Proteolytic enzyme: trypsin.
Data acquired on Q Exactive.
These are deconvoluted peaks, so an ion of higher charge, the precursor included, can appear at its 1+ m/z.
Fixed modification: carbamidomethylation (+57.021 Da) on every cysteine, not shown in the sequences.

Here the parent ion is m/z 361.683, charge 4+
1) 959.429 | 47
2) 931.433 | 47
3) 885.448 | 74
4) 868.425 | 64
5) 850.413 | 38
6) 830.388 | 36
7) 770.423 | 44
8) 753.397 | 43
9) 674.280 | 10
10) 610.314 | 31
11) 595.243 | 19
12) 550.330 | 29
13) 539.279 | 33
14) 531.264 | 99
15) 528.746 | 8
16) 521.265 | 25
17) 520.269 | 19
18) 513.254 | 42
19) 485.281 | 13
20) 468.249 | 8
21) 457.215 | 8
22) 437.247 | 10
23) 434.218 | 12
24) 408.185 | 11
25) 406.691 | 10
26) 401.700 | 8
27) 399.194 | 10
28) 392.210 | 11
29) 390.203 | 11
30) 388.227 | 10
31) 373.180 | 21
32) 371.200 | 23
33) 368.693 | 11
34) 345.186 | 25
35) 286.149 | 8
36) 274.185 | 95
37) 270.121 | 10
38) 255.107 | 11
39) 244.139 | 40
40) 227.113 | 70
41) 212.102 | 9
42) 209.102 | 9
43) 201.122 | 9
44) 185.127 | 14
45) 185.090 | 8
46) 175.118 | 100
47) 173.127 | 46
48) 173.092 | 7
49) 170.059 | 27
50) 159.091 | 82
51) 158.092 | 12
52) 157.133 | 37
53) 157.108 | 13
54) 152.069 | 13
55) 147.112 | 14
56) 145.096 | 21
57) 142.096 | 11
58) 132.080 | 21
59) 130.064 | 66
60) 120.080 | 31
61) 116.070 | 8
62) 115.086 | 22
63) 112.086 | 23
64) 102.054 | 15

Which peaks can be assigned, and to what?
| m/z | ion |
|---|---|
| 175.118 | y1 |
| 274.185 | y2 |
| 159.091 | W immonium |
| 885.448 | y7 |
| 227.113 | b2-NH3 |
| 868.425 | y7-NH3 |
| 959.429 | b7 |
| 931.433 | a7 |
| 770.423 | y6 |
| 753.397 | y6-NH3 |
| 244.139 | b2 |
| 830.388 | b6 |
| 345.186 | a3 |
| 371.200 | y3-NH3 |
| 112.086 | R-NH3 immonium |
| 373.180 | b3 |
| 102.054 | E immonium |
| 157.108 | y1-H2O |
| 485.281 | y4 |
| 434.218 | y7-H2O 2+ |
| 158.092 | y1-NH3 |
| 674.280 | b5 |
| 406.691 | b6-H2O 2+ |
| 388.227 | y3 |
| 212.102 | internal PN |
| 286.149 | internal RE |
| 528.746 | b8 2+ |
| 468.249 | y4-NH3 |

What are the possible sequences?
{"SREWDREPNVR": 0.99}

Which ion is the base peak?
The signal at m/z 175.118 corresponds to y1, namely the last residue (R), charge 1+.

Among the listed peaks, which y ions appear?
y1, y2, y3, y4, y6 and y7.

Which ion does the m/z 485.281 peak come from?
The ion y4 gives the peak at m/z 485.281; it corresponds to the last 4 residues (PNVR), charge 1+.